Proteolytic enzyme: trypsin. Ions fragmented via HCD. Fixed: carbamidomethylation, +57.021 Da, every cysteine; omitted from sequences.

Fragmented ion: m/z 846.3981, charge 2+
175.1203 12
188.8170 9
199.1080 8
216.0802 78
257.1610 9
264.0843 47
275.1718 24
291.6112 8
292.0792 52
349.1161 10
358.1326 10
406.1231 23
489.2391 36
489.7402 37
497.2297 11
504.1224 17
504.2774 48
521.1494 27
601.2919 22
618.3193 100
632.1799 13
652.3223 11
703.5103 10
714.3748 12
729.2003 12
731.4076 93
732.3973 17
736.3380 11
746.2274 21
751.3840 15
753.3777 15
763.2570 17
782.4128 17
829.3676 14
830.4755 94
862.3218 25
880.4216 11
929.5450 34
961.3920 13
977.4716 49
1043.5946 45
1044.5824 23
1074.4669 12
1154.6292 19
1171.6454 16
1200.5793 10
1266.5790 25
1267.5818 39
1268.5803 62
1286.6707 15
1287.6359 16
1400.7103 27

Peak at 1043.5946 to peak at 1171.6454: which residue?
The separation is 128.0508, consistent with glutamine (Q) at residue mass 128.0586.

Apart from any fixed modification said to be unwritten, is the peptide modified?
None to report.

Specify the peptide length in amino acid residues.
Residue count: 14.

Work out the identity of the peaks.
y2 +QK 275.1718, y4 +TQ 504.2774, y5 +N 618.3193, y6 +I 731.4076, y7 +V 830.4755, y8 +V 929.5450, y9 +N 1043.5946, y10 +Q 1171.6454, y11 +D 1286.6707, y12 +N 1400.7103, b2 +CM 292.0792, b3 +N 406.1231, b4 +D 521.1494, b6 +QN 763.2570, b7 +V 862.3218, b8 +V 961.3920, b9 +I 1074.4669, y2-H2O 257.1610, y5-NH3 601.2919, y6-NH3 714.3748, y10-NH3 1154.6292, b4-NH3 504.1224, b5-NH3 632.1799, b6-NH3 746.2274, a2 264.0843

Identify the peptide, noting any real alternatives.
* CMNDQNVVINTQQK (99%)

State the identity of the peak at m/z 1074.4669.
Ion: b9. m/z: 1074.4669. Corresponds to the first 9 residues (CMNDQNVVI), charge 1+.

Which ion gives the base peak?
The ion y5 gives the peak at m/z 618.3193; it corresponds to the last 5 residues (NTQQK), charge 1+.

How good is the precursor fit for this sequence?
Error in ppm: +2.9 (calculated m/z 846.3956).

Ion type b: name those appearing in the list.
b2, b3, b4, b6, b7, b8 and b9.